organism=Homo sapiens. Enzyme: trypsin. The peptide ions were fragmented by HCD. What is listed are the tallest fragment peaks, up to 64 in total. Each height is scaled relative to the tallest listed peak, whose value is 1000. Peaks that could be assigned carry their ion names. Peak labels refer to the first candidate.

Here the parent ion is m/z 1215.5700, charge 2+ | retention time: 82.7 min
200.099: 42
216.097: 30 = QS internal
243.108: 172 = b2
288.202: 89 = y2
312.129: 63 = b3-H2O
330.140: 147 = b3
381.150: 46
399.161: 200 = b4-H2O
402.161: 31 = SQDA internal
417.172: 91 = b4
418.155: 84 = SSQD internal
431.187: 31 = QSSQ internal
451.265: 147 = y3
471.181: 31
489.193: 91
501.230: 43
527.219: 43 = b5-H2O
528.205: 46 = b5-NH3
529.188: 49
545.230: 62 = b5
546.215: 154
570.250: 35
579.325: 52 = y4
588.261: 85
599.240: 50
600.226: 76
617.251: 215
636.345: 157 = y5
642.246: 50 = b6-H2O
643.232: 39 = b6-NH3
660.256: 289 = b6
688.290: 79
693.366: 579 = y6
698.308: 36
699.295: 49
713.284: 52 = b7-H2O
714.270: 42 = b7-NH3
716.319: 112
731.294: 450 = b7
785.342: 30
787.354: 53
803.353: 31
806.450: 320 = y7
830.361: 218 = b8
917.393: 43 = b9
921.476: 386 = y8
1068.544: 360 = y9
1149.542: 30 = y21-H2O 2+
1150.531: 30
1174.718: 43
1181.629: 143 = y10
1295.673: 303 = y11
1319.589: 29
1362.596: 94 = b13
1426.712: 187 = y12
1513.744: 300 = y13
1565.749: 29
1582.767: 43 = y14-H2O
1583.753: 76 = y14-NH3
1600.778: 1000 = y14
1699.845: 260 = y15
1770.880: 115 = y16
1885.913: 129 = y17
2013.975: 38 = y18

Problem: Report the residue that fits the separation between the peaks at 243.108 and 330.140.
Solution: With a residue mass of 87.032, serine (S) matches the gap of 87.032.

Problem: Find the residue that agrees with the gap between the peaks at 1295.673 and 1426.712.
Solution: Difference 131.039, in line with methionine (M) (residue mass 131.040).

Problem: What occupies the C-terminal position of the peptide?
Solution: Arginine, symbol R.

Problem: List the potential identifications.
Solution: {"[+43.0058]-AQSSQDAVSSMNLFDLGGQYLR": 0.99}

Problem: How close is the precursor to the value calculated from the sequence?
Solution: theoretical_mz=1215.5713; error=-1.1 ppm.

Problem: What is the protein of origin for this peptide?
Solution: Poly(U)-binding-splicing factor PUF60 (PUF60, Q9UHX1), residues 277 to 298.

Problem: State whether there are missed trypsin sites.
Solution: None were missed.

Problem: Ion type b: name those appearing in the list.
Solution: b2, b3, b4, b5, b6, b7, b8, b9 and b13.